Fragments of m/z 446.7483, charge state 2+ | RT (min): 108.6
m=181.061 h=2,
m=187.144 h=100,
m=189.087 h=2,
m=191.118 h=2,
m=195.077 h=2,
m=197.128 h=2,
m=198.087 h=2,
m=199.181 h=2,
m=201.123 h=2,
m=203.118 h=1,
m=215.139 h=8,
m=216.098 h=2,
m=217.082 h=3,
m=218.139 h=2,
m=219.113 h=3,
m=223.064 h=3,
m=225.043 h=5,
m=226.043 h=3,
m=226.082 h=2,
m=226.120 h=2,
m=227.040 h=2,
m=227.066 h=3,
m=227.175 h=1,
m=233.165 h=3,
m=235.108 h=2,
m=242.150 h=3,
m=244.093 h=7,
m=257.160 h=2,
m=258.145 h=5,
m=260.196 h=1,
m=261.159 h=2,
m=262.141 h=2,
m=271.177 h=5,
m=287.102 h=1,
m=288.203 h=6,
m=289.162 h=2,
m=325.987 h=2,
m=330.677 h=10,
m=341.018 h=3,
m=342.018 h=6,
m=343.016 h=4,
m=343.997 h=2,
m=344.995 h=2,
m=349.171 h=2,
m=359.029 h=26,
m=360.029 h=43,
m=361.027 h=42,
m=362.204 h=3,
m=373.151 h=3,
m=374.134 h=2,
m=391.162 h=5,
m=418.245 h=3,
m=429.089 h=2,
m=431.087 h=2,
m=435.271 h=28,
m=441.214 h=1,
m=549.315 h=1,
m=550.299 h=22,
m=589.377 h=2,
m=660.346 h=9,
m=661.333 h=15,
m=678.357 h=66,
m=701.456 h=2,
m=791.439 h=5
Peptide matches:
1. TLQDFLR	99%
Calculated mass: 891.4814 Da
Error: +0.7 ppm
Share of listed intensity explained: 59%
Bonds covered: 5 of 6
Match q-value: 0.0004
Taxon: Chlorobaculum tepidum
Measured neutral mass: 891.482 Da
Assignments:
- a2, 187.144
- b2-H2O, 197.128
- b2, 215.139
- QD-CO internal, 216.098
- FL-CO internal, 233.165
- LQ internal, 242.150
- QD internal, 244.093
- FL internal, 261.159
- y2-NH3, 271.177
- y2, 288.203
- y5-H2O²⁺, 330.677
- QDF internal, 391.162
- y3-NH3, 418.245
- y3, 435.271
- y4, 550.299
- y5-H2O, 660.346
- y5-NH3, 661.333
- y5, 678.357
- y6, 791.439

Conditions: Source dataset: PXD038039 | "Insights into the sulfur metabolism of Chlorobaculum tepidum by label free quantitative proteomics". Organism(s): Chlorobaculum tepidum TLS. The sample: material: whole cell lysate; time: 40 hours post incubation. Digestion: trypsin. MS/MS fragmentation: HCD.